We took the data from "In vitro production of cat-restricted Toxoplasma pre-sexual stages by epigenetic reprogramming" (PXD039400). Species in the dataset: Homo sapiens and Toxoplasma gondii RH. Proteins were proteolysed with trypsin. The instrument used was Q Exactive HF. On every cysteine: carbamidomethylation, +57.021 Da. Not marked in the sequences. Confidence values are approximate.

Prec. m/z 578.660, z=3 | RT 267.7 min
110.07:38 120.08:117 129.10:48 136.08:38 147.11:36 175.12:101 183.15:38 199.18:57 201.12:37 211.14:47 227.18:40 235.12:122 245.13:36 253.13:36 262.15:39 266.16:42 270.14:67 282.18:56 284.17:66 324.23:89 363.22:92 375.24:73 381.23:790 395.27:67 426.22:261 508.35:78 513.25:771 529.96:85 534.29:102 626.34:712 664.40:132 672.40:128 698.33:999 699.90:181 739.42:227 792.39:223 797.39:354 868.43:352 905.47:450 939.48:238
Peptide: APLLLSSIAAVAMDPHK
Confidence in the match: very high, 99%
Chemical formula: C78H132N20O22S | Calculated mass: 1732.9546 Da | Intensity explained: 46% | Cleavages seen: 9 of 16 | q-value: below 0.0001 | Source protein: WD domain, G-beta repeat-containing protein (BN1205_096360, B6K8S4) | Protein positions: 364-380 | Protein's organism: Toxoplasma gondii | Residues the ladder does not order: A1-L3, S6-I8, A10-V11, A12-D14
What each peak is: {"y(6)": 698.33, "y(3)": 381.23, "y(8)": 868.43, "y(9)": 939.48, "b(7)-H2O": 664.40, "int. PH": 235.12, "y(3)-H2O": 363.22, "int. PLL": 324.23, "b(5)": 508.35, "b(4)": 395.27, "y(2)": 284.17, "int. LL-CO": 199.18, "b(3)": 282.18, "y(1)-H2O": 129.10, "int. PL": 211.14, "y(2)-H2O": 266.16, "int. LL": 227.18, "int. PL-CO": 183.15, "H immonium": 110.07, "int. LS": 201.12, "y(1)": 147.11}